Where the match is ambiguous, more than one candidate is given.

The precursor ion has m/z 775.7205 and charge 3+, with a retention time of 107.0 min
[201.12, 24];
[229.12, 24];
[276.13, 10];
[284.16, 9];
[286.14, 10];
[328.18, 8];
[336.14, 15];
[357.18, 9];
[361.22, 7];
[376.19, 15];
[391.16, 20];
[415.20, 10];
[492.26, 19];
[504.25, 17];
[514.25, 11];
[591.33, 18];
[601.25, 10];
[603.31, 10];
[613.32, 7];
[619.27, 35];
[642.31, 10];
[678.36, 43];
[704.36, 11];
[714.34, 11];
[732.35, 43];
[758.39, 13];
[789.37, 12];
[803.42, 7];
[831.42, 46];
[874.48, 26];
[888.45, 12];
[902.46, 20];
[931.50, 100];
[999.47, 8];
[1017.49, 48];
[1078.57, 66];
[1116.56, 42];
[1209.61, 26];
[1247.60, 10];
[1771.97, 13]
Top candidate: DLFQDLVADVMFGVPSVMVSR (very strong)
Mass error: -6.4 ppm
Matched intensity: 89%
Backbone bonds with an ion: 16 of 20
Taxon: Rattus norvegicus
Observed mass: 2324.140 Da
Fragment ions: 201.12 [a2], 229.12 [b2], 276.13 [int FQ], 284.16 [int VPS], 286.14 [int VAD], 328.18 [int DLV], 336.14 [int MFG], 357.18 [int QDL], 361.22 [y3], 376.19 [b3], 391.16 [int FQD], 492.26 [y4], 504.25 [b4], 591.33 [y5], 619.27 [b5], 678.36 [y6], 704.36 [a6], 714.34 [b6-H2O], 732.35 [b6], 758.39 [y7-NH3], 803.42 [a7], 831.42 [b7], 874.48 [y8], 902.46 [b8], 931.50 [y9], 999.47 [b9-H2O], 1017.49 [b9], 1078.57 [y10], 1116.56 [b10], 1209.61 [y11], 1247.60 [b11]

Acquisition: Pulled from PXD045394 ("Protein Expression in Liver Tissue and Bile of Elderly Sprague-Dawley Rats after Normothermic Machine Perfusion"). Source species: Rattus norvegicus. Proteins were digested with trypsin. The instrument in this experiment was impact II.